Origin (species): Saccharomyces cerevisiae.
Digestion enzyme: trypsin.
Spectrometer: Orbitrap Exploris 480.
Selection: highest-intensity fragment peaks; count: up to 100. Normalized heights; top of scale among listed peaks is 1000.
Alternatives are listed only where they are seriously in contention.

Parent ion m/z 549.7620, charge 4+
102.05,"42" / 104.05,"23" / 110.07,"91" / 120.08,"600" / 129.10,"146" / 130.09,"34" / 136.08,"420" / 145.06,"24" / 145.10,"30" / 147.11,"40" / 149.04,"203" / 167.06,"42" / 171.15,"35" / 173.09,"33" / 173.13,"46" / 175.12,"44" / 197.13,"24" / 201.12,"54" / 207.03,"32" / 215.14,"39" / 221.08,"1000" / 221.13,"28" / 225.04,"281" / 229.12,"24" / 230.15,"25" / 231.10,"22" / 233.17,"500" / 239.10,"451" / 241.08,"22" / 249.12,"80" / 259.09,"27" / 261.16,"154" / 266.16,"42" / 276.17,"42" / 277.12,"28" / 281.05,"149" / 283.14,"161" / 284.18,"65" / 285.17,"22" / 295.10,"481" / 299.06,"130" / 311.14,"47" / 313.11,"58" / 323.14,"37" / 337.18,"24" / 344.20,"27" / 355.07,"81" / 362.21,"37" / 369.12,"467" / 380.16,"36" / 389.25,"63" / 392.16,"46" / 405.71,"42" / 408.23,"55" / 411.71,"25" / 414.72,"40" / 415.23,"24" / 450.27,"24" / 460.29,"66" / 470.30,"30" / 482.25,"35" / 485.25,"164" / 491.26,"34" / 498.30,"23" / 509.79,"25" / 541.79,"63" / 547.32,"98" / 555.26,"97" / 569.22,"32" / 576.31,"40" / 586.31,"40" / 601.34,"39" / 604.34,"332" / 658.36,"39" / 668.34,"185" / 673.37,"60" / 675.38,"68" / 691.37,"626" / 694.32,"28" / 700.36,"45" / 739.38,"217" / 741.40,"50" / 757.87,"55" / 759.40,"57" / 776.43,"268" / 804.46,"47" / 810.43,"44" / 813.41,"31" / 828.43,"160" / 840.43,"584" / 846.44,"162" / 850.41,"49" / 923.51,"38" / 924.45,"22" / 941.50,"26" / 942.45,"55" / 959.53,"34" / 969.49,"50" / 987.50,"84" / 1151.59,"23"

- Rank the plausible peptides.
  YFEEIDDLTKEDEATIHK (very high, 99%)

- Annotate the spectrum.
  y1: 147.11
y2: 284.18
y4: 498.30
y5^2: 285.17
y7: 813.41
y8: 942.45
y10^2: 586.31
y12^2: 700.36
y13^2: 757.87
b2: 311.14
b4: 569.22
y1-H2O: 129.10
y1-NH3: 130.09
y2-H2O: 266.16
y5-H2O^2: 276.17
y8-H2O: 924.45
a2: 283.14
imm. E: 102.05
imm. H: 110.07
imm. F: 120.08
imm. Y: 136.08

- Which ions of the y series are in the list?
  y1, y2, y4, y5, y7, y8, y10, y12 and y13.